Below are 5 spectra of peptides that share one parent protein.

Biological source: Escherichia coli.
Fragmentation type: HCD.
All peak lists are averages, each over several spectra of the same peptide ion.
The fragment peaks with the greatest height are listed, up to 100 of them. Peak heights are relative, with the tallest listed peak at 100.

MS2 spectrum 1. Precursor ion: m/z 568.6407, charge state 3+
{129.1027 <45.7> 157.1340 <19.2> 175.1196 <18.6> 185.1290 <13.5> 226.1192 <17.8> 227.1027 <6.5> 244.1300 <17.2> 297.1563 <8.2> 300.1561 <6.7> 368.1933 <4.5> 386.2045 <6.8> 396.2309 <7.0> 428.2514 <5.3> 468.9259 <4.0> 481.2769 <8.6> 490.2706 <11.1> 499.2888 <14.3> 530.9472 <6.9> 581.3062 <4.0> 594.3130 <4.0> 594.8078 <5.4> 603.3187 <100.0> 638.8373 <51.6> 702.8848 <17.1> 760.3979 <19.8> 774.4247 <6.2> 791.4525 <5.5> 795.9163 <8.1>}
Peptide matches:
#1 LADKAPESTPTVYRR (near certain)
Annotation:
mz,ion
603.3187,y10^2
638.8373,y11^2
760.3979,y13^2
157.1340,a2
175.1196,y1
244.1300,internal-DK
702.8848,y12^2
499.2888,b5
185.1290,b2
490.2706,y8^2
481.2769,b5-H2O
795.9163,y14^2
396.2309,y6^2
530.9472,y14^3
386.2045,internal-ADKA
300.1561,b3
227.1027,internal-PE
774.4247,y6-NH3
791.4525,y6
594.8078,y10-NH3^2
428.2514,b4
468.9259,y12^3
594.3130,y10-H2O^2

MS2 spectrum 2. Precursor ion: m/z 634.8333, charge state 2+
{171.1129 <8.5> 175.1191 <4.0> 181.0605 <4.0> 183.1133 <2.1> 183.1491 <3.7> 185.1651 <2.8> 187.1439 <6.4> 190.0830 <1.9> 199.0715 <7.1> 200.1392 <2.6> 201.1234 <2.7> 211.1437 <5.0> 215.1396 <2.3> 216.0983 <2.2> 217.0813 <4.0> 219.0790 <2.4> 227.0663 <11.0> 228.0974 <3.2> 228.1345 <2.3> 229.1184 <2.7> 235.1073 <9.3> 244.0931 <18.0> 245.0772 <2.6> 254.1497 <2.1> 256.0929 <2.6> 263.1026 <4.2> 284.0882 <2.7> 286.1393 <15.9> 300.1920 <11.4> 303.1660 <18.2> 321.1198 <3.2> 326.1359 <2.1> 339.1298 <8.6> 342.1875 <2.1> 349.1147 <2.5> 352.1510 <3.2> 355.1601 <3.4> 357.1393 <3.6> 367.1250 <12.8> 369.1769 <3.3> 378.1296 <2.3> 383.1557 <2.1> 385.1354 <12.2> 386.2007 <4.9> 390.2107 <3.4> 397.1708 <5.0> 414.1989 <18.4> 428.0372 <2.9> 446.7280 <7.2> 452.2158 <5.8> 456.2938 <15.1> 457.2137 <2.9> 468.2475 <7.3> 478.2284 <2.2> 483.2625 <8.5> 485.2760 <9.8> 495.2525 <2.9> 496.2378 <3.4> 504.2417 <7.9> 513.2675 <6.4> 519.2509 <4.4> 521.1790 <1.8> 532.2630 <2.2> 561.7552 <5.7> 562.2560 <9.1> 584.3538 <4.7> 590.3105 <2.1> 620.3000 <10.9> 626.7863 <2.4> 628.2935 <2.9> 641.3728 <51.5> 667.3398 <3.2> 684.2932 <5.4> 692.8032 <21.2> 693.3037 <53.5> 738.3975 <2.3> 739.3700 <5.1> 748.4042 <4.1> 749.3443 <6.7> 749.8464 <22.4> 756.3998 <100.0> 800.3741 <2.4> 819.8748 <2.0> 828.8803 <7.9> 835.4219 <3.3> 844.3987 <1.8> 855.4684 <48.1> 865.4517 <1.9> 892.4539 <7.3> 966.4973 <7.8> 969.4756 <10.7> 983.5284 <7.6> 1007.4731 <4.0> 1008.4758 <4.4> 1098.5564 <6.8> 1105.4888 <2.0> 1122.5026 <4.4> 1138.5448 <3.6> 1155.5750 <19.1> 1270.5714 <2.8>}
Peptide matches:
#1 LGDQVDGQRPLA (near certain)
Annotation:
mz,ion
756.3998,y7
641.3728,y6
855.4684,y8
1155.5750,y11
414.1989,b4
244.0931,internal-DQ
286.1393,b3
456.2938,y4
300.1920,y3
969.4756,b9
485.2760,a5
483.2625,y9-H2O^2
171.1129,b2
966.4973,y9-NH3
983.5284,y9
1098.5564,y10
513.2675,b5
739.3700,y7-NH3
211.1437,internal-PL
397.1708,b4-NH3
386.2007,a4
584.3538,y5
183.1491,internal-PL-CO
1138.5448,y11-NH3
496.2378,b5-NH3
628.2935,b6
495.2525,b5-H2O
457.2137,internal-DGQR
200.1392,internal-QV-CO
228.1345,internal-QV
216.0983,internal-DQ-CO
590.3105,b11^2
342.1875,internal-GQR

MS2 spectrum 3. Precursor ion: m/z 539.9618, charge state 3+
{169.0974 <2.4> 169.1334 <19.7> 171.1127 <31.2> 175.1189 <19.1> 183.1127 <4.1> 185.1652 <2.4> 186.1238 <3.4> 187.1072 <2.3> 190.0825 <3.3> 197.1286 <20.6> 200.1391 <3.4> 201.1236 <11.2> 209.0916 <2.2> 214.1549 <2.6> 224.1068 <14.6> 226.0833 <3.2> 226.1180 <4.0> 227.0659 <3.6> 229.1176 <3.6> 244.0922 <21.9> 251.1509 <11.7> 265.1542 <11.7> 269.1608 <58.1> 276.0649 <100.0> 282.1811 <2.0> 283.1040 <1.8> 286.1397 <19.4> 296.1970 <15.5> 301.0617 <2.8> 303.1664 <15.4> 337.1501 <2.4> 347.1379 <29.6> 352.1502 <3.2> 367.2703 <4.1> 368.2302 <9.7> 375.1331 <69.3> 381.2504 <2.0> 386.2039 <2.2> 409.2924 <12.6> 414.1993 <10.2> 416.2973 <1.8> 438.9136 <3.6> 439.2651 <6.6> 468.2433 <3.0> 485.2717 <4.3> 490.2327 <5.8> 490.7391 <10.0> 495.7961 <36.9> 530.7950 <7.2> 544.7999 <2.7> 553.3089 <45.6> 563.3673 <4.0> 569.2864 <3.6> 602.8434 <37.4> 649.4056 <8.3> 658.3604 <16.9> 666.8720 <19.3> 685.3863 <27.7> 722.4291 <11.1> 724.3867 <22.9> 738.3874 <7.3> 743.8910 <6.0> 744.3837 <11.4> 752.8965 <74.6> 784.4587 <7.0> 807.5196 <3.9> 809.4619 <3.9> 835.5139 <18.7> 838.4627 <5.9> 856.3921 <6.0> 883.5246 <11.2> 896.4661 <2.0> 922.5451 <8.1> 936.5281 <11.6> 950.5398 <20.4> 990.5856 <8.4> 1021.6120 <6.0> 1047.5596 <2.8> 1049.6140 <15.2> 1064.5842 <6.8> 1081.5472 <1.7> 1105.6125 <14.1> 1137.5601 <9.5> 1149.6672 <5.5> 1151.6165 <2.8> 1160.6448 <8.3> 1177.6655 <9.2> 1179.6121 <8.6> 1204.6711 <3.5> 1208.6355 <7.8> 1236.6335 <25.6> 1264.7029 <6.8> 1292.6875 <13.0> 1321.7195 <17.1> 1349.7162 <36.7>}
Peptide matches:
#1 LGDQVDGQRPLAVIH (near certain)
Annotation:
mz,ion
752.8965,y14^2
269.1608,y2
553.3089,y10^2
602.8434,y11^2
495.7961,y9^2
1349.7162,b13
171.1127,b2
724.3867,y13^2
286.1397,b3
666.8720,y12^2
1321.7195,a13
658.3604,y12-NH3^2
1105.6125,y10
251.1509,y2-H2O
744.3837,y14-NH3^2
414.1993,b4
368.2302,y3
1179.6121,b11
990.5856,y9
649.4056,y6
439.2651,y4
743.8910,y14-H2O^2
1204.6711,y11
1151.6165,a11
544.7999,y10-NH3^2
386.2039,a4
381.2504,internal-PLAV
282.1811,internal-PLA

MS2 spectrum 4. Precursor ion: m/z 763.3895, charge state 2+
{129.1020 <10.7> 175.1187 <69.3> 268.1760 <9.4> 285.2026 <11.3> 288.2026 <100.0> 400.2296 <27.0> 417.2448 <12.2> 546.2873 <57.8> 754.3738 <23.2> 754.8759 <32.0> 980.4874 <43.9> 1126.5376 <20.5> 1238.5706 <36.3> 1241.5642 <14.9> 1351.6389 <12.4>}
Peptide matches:
#1 KRDGHALSDEEIR (near certain)
Annotation:
mz,ion
288.2026,y2
175.1187,y1
546.2873,y4
980.4874,b9
1238.5706,b11
754.8759,parent-NH3^2
400.2296,b3
1126.5376,y10
1241.5642,y11
417.2448,y3
285.2026,b2
268.1760,b2-NH3

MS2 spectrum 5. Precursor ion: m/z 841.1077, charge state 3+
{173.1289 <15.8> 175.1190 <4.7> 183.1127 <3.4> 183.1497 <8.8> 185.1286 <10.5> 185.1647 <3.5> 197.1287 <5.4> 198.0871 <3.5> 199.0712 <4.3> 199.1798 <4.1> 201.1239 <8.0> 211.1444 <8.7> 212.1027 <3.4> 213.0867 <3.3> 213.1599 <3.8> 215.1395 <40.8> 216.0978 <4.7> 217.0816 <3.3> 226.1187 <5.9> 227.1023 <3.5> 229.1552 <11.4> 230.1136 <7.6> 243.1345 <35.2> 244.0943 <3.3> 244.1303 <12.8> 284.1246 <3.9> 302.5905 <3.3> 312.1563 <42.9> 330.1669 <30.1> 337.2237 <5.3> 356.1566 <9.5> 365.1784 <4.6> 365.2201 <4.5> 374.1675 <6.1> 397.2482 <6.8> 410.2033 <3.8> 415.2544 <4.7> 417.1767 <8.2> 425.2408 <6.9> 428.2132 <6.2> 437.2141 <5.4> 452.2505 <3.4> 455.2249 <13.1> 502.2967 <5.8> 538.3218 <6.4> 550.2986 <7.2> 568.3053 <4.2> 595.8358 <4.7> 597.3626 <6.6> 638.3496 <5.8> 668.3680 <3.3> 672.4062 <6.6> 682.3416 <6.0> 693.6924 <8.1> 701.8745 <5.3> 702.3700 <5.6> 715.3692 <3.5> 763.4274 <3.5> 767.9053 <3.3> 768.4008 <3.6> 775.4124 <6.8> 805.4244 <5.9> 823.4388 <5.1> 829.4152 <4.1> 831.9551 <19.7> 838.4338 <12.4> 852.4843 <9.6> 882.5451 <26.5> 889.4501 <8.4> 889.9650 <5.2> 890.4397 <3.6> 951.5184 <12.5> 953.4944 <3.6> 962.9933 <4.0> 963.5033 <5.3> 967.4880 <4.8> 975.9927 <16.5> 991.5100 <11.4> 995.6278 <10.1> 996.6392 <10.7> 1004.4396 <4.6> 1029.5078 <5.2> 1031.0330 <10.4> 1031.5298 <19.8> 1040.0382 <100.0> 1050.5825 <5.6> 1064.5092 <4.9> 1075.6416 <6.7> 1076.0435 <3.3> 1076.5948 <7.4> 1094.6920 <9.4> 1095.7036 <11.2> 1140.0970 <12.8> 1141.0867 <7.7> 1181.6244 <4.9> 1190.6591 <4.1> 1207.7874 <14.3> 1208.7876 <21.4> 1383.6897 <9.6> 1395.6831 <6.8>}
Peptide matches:
#1 LESIPGFDIFPDDNRFREIIK (near certain)
Annotation:
mz,ion
1040.0382,y17^2
312.1563,b3-H2O
215.1395,a2
243.1345,b2
330.1669,b3
1031.5298,y17-NH3^2
831.9551,y13^2
173.1289,internal-SI-CO
1140.0970,y19^2
991.5100,y16^2
1031.0330,y17-H2O^2
183.1497,internal-IP-CO
211.1444,internal-IP
417.1767,internal-PGFD
201.1239,internal-SI
425.2408,b4-H2O
775.4124,y12^2
1075.6416,y8
538.3218,y8^2
702.3700,y11^2 iso1
701.8745,y11^2
963.5033,y15^2 iso1
823.4388,y13-NH3^2
595.8358,y9^2
199.0712,internal-ES-H2O
1190.6591,y9
962.9933,y15^2
183.1127,internal-SI-H2O
217.0816,internal-ES
213.0867,internal-PD

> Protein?
Thymidine phosphorylase (deoA, P07650).

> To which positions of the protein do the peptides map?
KRDGHALSDEEIR (11-23), LESIPGFDIFPDDNRFREIIK (127-147), LGDQVDGQRPLA (389-400), LGDQVDGQRPLAVIH (389-403), LADKAPESTPTVYRR (423-437).

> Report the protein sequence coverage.
15%, that is 64 of 440 residues.